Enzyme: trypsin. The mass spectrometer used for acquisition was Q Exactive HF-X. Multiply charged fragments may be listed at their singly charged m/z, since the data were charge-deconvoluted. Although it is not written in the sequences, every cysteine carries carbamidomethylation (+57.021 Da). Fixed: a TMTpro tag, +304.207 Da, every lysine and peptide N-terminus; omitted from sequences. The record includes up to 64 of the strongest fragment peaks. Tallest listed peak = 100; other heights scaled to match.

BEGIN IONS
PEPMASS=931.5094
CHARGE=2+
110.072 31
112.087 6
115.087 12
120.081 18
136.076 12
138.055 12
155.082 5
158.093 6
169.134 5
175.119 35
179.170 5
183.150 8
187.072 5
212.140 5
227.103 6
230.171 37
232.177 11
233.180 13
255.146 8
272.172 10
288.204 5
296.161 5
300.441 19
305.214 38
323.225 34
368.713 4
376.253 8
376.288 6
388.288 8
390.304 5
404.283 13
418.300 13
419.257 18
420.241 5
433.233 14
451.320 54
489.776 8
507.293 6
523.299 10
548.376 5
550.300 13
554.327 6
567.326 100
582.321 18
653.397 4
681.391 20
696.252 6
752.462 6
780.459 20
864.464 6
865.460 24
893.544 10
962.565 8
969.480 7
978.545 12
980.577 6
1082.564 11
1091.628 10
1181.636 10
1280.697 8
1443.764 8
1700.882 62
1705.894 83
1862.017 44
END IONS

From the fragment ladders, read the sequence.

Precursor m/z 931.5094, charge 2+, neutral mass 1861.004 Da.

With water plus a proton (19.018) as the starting point, the y ladder from the C-terminus reads:
y1 175.119: +156.101 = R
y2 272.172: +97.053 = P
y? 567.326: +295.154 = an unassigned stretch
y? 969.480: +402.154 = an unassigned stretch
y? 1082.564: +113.084 = L/I
y? 1181.636: +99.072 = V
y? 1280.697: +99.061 = V
y? 1443.764: +163.067 = Y
Intact peptide (MH+) less the final y ion: 418.25 = N with the terminal +304.21

b ladder as read from the N-terminus, with a proton (1.007) as the base:
b1 419.257: +418.250 = N with the terminal +304.21
b2 582.321: +163.064 = Y
b3 681.391: +99.070 = V
b4 780.459: +99.068 = V
b5 893.544: +113.085 = L/I
b6 980.577: +87.033 = S

b 980.577 plus y 567.326 differs from the neutral mass plus two protons by 315.12 = maybe E + W; order not shown

Partial sequence: NYVVLS(315.12 Da)(295.154 Da)PR. L = Leu or Ile.

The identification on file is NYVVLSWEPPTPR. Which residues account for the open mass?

315.12 = WE (calculated 315.122)
295.154 = PPT (calculated 295.153)
Peptide mass: 1861.006 Da (calculated).

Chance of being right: 99%
Matched peaks:
| m/z | ion |
|---|---|
| 112.087 | R-NH3 immonium |
| 136.076 | Y immonium |
| 158.093 | y1-NH3+ |
| 175.119 | y1+ |
| 255.146 | y2-NH3+ |
| 272.172 | y2+ |
| 296.161 | internal-PPT |
| 305.214 | tag ion |
| 419.257 | b1+ |
| 550.300 | y5-NH3+ |
| 554.327 | a2+ |
| 567.326 | y5+ |
| 582.321 | b2+ |
| 653.397 | a3+ |
| 681.391 | b3+ |
| 752.462 | a4+ |
| 780.459 | b4+ |
| 893.544 | b5+ |
| 962.565 | b6-H2O+ |
| 969.480 | y8+ |
| 980.577 | b6+ |
| 1082.564 | y9+ |
| 1181.636 | y10+ |
| 1280.697 | y11+ |
| 1443.764 | y12+ |
| 1862.017 | prec+ |